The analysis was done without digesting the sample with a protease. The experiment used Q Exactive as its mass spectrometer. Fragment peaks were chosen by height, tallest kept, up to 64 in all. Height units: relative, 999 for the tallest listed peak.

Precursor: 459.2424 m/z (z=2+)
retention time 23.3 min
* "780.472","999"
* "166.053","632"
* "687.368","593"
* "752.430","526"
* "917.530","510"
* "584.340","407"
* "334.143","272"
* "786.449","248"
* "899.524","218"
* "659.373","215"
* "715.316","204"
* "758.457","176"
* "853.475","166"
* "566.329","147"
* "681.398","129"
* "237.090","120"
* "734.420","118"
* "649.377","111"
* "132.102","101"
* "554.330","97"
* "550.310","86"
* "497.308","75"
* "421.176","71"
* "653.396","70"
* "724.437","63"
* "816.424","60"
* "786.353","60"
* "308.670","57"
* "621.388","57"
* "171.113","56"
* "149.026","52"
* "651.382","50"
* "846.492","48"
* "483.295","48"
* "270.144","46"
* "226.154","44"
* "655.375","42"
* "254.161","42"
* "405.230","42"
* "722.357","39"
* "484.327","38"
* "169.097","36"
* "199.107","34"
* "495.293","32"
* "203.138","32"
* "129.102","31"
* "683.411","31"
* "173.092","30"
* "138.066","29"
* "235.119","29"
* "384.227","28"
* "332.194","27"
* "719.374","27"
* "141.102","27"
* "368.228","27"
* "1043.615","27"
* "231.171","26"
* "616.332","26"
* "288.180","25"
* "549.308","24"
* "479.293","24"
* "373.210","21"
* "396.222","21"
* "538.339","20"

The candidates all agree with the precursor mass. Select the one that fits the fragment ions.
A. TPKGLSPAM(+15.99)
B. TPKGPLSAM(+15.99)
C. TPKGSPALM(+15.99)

Answer: A
How many b and y ions match? 12 for A, 8 for B and 6 for C.

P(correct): 99%
Identified fragments:
- 166.053: y1+
- 171.113: a2+
- 173.092: y2-CH4SO+
- 199.107: b2+
- 237.090: y2+
- 270.144: y3-CH4SO+
- 332.194: b7-H2O++
- 334.143: y3+
- 384.227: b4+
- 421.176: y4+
- 479.293: b5-H2O+
- 483.295: int. PKGLS
- 497.308: b5+
- 566.329: b6-H2O+
- 584.340: b6+
- 653.396: a7+
- 655.375: y7-CH4SO+
- 681.398: b7+
- 719.374: y7+
- 724.437: a8+
- 734.420: b8-H2O+
- 752.430: b8+
- 816.424: y8+